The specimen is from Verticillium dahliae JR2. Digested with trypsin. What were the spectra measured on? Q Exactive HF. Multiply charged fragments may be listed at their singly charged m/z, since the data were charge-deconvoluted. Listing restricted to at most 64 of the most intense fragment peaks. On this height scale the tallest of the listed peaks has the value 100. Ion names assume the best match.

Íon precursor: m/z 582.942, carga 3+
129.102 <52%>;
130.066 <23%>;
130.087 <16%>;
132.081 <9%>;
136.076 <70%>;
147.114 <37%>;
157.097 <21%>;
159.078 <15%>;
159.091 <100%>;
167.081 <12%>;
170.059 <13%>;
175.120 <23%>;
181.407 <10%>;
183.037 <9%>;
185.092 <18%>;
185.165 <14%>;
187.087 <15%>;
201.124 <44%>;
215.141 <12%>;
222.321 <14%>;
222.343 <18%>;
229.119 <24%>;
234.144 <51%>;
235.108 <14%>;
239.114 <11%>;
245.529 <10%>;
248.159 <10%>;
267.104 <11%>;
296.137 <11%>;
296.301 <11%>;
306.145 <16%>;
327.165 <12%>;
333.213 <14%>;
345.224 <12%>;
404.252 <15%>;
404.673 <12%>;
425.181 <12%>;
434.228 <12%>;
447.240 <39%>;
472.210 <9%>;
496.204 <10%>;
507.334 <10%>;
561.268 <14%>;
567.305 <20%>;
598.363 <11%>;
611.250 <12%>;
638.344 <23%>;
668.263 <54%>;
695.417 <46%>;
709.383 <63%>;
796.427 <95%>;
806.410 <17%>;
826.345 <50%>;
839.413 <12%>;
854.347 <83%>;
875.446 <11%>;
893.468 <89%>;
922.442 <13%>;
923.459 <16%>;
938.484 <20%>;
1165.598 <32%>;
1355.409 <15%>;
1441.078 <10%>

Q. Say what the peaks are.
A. y1 +K 147.11, y2 +S 234.14, y3 +V 333.21, y4 +A 404.25, y5 +Y 567.31, y6 +A 638.34, y7 +A 709.38, y8 +S 796.43, y9 +P 893.47, y9^2 447.24, b2 +GT 159.08, b3 +H 296.14, b4 +E 425.18, b6 +AD 611.25, b7 +G 668.26, b8 +W 854.35, y1-H2O 129.10, y1-NH3 130.09, y9-H2O 875.45, a8 826.35, int(PS-CO) 157.10, int(PS-H2O) 167.08, int(PS) 185.09, int(AY) 235.11, int(TH) 239.11, int(AAY) 306.15, int(PSAA) 327.17, int(PSAAYA) 561.27, immonium Y 136.08, immonium W 159.09

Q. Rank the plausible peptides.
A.
1) GTHEADGWPSAAYAVSK 0.99

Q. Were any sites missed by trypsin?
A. There are none.